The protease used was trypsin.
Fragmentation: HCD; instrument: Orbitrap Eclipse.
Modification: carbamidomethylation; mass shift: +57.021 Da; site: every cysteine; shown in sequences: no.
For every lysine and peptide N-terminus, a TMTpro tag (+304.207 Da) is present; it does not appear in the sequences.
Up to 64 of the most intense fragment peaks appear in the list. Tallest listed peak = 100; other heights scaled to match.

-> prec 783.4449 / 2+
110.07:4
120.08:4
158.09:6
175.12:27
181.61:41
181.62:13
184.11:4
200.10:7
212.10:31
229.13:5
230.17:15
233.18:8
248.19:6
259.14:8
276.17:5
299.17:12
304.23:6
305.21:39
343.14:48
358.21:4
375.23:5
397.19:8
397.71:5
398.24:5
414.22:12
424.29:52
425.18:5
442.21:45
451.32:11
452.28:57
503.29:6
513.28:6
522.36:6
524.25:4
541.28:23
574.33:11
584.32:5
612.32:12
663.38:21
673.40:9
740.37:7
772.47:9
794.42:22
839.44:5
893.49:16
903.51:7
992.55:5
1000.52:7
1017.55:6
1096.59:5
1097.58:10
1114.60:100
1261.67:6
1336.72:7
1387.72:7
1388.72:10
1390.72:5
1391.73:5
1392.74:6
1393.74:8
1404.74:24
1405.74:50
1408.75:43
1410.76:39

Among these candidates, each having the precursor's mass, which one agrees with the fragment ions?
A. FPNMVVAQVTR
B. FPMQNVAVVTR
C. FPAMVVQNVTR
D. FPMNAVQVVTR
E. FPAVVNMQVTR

A, that is, FPNMVVAQVTR. Ion matches (b and y): 15 for A, 6 for B, 6 for C, 8 for D and 7 for E.

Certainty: very strong
Fragment annotation: y10 at 1114.60; b1 at 452.28; a1 at 424.29; internal PNM at 343.14; internal PNMV at 442.21; intact tag at 305.21; y1 at 175.12; internal PNMVV at 541.28; b4 at 794.42; b3 at 663.38; b5 at 893.49; internal VAQ at 299.17; internal PNMVVA at 612.32; y5 at 574.33; y10-NH3 at 1097.58; y6 at 673.40; y7 at 772.47; y2-NH3 at 259.14; y8 at 903.51; y9-NH3 at 1000.52; y4 at 503.29; y9 at 1017.55; y1-NH3 at 158.09; y3 at 375.23; b6 at 992.55; y2 at 276.17; internal VVAQ at 398.24; y10-H2O at 1096.59; y3-NH3 at 358.21; immonium F at 120.08